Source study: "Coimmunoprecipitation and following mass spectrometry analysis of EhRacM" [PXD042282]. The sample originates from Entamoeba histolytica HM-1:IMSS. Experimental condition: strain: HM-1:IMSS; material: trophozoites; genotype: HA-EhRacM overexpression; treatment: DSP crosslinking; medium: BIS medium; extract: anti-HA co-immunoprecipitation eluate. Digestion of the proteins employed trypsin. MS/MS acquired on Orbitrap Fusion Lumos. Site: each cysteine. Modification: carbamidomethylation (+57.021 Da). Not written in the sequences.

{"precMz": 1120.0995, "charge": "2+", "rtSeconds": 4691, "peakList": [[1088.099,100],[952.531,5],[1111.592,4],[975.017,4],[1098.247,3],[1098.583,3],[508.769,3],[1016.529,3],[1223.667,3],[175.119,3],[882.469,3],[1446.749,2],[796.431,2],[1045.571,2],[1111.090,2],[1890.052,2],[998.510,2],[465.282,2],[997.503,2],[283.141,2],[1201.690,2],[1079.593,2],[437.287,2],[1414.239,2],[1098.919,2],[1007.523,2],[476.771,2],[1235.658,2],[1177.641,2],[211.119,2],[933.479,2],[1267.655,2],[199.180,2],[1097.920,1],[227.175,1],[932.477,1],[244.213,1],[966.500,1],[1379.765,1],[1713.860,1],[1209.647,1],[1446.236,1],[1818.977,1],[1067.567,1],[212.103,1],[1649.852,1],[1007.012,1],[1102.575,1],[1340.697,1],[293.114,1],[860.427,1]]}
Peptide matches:
* ILPANPFEILDRPGVGEVM(ox)R: very likely
Modifications: oxidation on M19
Molecular formula: C100H163N27O29S
Matched intensity: 71%
Backbone bonds with an ion: 6 of 19
Marked peaks:
y1	175.119
a2	199.180
b2	227.175
y8-CH4SO	796.431
y8	860.427
b8	882.469
y9-CH4SO	952.531
y18-CH4SO++	975.017
y9-H2O	998.510
y18++	1007.012
y9	1016.529
precursor-CH4SO++	1088.099
precursor-H2O++	1111.090
precursor-NH3++	1111.592
b11	1223.667
y12-NH3	1340.697
b12	1379.765
y15-NH3	1713.860
b17	1818.977